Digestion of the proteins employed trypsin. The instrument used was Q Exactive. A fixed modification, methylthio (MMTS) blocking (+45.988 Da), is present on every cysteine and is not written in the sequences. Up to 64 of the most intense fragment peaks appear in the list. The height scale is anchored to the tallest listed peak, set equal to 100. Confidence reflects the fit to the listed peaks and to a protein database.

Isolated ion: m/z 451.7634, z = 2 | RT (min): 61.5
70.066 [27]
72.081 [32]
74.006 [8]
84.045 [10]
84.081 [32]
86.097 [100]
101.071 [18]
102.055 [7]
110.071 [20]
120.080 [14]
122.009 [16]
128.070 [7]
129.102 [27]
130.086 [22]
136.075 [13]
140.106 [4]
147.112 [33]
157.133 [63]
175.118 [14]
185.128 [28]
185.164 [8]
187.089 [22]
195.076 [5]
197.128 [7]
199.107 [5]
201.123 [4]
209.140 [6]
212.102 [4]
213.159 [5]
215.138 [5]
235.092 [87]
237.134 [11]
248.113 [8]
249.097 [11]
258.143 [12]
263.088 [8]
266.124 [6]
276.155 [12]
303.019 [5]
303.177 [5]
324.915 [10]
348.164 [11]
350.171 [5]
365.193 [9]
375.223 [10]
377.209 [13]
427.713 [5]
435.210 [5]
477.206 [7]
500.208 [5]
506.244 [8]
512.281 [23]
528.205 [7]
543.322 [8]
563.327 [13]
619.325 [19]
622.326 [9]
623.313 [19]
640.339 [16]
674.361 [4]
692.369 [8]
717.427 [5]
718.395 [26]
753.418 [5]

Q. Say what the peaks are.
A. 147.11 is y1, 276.16 is y2, 506.24 is y4, 619.33 is y5, 718.40 is y6, 185.13 is b2, 129.10 is y1-H2O, 130.09 is y1-NH3, 258.14 is y2-H2O, 157.13 is a2, 72.08 is imm(V), 84.05 is imm(E-H2O), 84.08 is imm(K-NH3), 86.10 is imm(L/I), 102.06 is imm(E)

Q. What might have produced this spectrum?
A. ALVLETEK [very high]

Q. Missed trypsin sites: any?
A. No missed sites.

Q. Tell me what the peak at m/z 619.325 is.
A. It is y5 at m/z 619.325: the last 5 residues (LETEK), charge 1+.